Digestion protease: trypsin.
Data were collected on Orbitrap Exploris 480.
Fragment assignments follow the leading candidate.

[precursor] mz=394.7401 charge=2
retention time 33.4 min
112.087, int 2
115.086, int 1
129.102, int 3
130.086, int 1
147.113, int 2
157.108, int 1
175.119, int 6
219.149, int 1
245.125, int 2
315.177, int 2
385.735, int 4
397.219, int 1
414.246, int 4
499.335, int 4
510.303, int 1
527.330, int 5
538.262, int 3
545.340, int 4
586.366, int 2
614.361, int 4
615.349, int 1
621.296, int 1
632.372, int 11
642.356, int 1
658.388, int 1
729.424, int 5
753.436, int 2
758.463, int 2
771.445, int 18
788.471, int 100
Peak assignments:
112.087 → Imm-R-NH3
157.108 → y(1)-H2O
175.119 → y(1)
245.125 → y(2)-NH3
385.735 → prec-H2O^2
397.219 → b(4)-NH3
414.246 → b(4)
499.335 → a(5)
510.303 → b(5)-NH3
527.330 → b(5)
545.340 → y(5)
586.366 → a(6)
614.361 → b(6)
615.349 → y(6)-NH3
632.372 → y(6)
788.471 → prec
ID: RSGLISR (99%)
Modifications: none
Error: -1.0 ppm
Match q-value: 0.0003
Stretches of unproven order: G3-L4